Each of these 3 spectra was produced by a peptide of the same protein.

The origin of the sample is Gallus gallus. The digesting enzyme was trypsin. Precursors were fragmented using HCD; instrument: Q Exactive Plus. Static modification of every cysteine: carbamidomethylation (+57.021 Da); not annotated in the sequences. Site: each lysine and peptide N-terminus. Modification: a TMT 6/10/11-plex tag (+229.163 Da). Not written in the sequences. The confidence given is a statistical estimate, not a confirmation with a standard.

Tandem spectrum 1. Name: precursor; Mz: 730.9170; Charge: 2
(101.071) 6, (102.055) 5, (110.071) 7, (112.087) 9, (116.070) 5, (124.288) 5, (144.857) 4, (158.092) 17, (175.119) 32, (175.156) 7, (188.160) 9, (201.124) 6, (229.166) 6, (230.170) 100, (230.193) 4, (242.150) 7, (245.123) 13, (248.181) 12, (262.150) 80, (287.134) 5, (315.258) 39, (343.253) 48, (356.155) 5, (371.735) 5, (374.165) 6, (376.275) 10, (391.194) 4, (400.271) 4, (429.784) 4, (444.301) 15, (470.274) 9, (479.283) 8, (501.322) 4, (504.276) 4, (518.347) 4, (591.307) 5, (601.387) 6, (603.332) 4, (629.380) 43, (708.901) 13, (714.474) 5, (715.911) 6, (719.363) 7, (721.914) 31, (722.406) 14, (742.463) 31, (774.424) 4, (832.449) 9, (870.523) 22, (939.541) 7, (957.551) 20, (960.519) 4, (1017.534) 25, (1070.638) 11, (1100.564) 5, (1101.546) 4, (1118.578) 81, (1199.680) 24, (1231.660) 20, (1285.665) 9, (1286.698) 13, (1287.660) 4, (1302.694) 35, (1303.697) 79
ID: ITGQLQSLESR
Conf.: near certain
Fragment matches: 175.12 (y_1), 262.15 (y_2), 391.19 (y_3), 504.28 (y_4), 591.31 (y_5), 719.36 (y_6), 832.45 (y_7), 1017.53 (y_9), 1118.58 (y_10), 343.25 (b_1), 444.30 (b_2), 501.32 (b_3), 629.38 (b_4), 742.46 (b_5), 870.52 (b_6), 957.55 (b_7), 1070.64 (b_8), 1199.68 (b_9), 158.09 (y_1-NH3), 245.12 (y_2-NH3), 374.17 (y_3-NH3), 1100.56 (y_10-H2O), 1101.55 (y_10-NH3), 939.54 (b_7-H2O), 315.26 (a_1), 601.39 (a_4), 714.47 (a_5), 721.91 (precursor-H2O^2), 722.41 (precursor-NH3^2), 201.12 (internal SL), 242.15 (internal QL), 287.13 (internal TGQ), 101.07 (Q immonium), 102.06 (E immonium), 112.09 (R-NH3 immonium), 230.17 (tag ion)

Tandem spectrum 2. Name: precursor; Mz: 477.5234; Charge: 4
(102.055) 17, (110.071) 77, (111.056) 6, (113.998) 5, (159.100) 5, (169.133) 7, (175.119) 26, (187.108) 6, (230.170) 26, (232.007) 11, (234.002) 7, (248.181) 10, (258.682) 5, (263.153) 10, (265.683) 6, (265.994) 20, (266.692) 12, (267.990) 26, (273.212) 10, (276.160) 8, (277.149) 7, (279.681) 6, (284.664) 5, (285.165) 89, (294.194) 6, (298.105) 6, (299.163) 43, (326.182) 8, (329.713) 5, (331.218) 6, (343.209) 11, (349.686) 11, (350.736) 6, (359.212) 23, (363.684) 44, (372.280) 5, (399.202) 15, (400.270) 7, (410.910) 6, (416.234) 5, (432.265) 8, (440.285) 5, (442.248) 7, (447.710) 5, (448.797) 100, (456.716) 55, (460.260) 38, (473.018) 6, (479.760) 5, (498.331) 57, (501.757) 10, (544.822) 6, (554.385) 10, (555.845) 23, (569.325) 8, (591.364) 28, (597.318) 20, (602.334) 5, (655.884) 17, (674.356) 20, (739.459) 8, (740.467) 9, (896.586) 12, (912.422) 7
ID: ETHEADVPVKPAR
Conf.: near certain
Fragment matches: 175.12 (y_1), 343.21 (y_3), 350.74 (y_4^2), 400.27 (y_5^2), 896.59 (y_6), 448.80 (y_6^2), 498.33 (y_7^2), 555.85 (y_8^2), 591.36 (y_9^2), 655.88 (y_10^2), 359.21 (b_1), 460.26 (b_2), 597.32 (b_3), 299.16 (b_3^2), 363.68 (b_4^2), 399.20 (b_5^2), 912.42 (b_6), 456.72 (b_6^2), 326.18 (y_3-NH3), 440.29 (y_6-NH3^2), 442.25 (b_2-H2O), 447.71 (b_6-H2O^2), 331.22 (a_1), 432.27 (a_2), 569.33 (a_3), 473.02 (precursor-H2O^4), 554.39 (internal PVK), 102.06 (E immonium), 110.07 (H immonium), 230.17 (tag ion)

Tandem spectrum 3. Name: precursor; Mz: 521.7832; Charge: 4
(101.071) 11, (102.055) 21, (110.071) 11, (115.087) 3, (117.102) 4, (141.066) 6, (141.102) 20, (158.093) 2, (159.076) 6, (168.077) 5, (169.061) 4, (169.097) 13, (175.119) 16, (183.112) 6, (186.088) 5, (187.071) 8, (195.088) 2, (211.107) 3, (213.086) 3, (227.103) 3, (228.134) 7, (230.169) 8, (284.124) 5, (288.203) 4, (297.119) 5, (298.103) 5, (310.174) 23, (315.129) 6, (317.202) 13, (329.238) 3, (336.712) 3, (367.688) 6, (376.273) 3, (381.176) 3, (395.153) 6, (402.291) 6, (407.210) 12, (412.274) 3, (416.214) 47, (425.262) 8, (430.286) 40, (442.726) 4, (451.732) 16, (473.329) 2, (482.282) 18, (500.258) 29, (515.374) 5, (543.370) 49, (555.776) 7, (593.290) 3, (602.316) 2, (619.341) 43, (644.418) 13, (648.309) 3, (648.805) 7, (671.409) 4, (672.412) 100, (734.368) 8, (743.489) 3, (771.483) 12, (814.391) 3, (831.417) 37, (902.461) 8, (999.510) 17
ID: SLLEVQGEPAPDHGHIR
Conf.: near certain
Fragment matches: 175.12 (y_1), 288.20 (y_2), 425.26 (y_3), 482.28 (y_4), 619.34 (y_5), 310.17 (y_5^2), 734.37 (y_6), 367.69 (y_6^2), 831.42 (y_7), 416.21 (y_7^2), 902.46 (y_8), 451.73 (y_8^2), 999.51 (y_9), 500.26 (y_9^2), 593.29 (y_11^2), 317.20 (b_1), 430.29 (b_2), 543.37 (b_3), 672.41 (b_4), 771.48 (b_5), 158.09 (y_1-NH3), 602.32 (y_5-NH3), 814.39 (y_7-NH3), 407.21 (y_7-H2O^2), 442.73 (y_8-H2O^2), 555.78 (y_10-H2O^2), 648.31 (y_12-H2O^2), 648.81 (y_12-NH3^2), 412.27 (b_2-H2O), 402.29 (a_2), 515.37 (a_3), 644.42 (a_4), 743.49 (a_5), 141.10 (internal PA-CO), 159.08 (internal GE-CO), 169.06 (internal GE-H2O), 169.10 (internal PA), 186.09 (internal QG), 187.07 (internal GE), 195.09 (internal HG), 213.09 (internal PD), 227.10 (internal EP), 228.13 (internal VQ), 284.12 (internal GEP), 297.12 (internal QGE-H2O), 315.13 (internal QGE), 381.18 (internal PAPD), 101.07 (Q immonium), 102.06 (E immonium), 110.07 (H immonium), 230.17 (tag ion)

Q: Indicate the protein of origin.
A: Microtubule actin crosslinking factor 1 (MACF1, A0A8V0Z4R2).